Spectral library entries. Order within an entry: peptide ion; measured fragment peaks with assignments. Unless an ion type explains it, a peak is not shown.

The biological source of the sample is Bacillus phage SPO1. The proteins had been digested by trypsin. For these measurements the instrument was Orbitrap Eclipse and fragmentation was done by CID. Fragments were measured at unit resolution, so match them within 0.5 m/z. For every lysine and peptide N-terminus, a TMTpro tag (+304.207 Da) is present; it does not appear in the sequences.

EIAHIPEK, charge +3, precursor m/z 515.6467
339.2 22 y3^2+
378.3 100 b4^2+
395.9 8 y4^2+
434.6 53 b5^2+
451.2 5 y1
452.2 1 y1 isotope
618.2 6 b3
619.3 2 b3 isotope
677.1 65 y3
678.2 26 y3 isotope
755.1 6 b4
755.9 2 b4 isotope
868.2 6 b5
869.3 4 b5 isotope
Certainty: 99%

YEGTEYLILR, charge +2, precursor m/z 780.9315
468.0 37 b1
524.0 15 b6^2+
597.1 67 b2
654.0 12 b3
677.1 85 y5
678.0 25 y5 isotope
754.9 13 b4
771.6 22 parent-H2O^2+
884.1 89 b5
885.2 20 b5 isotope
964.2 100 y8
965.3 29 y8 isotope
1047.2 55 b6
1093.2 92 y9
1094.1 20 y9 isotope
1160.3 54 b7
1161.3 18 b7 isotope
1273.3 45 b8
1274.3 28 b8 isotope
Certainty: 99%

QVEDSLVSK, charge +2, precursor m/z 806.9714
433.1 39 b1
451.2 98 y1
532.2 35 b2
538.1 87 y2
637.4 38 y3
661.3 21 b3
776.5 34 b4
837.2 100 y5
1075.3 39 b7
1081.3 22 y7
1145.4 19 b8-NH3
Certainty: 99%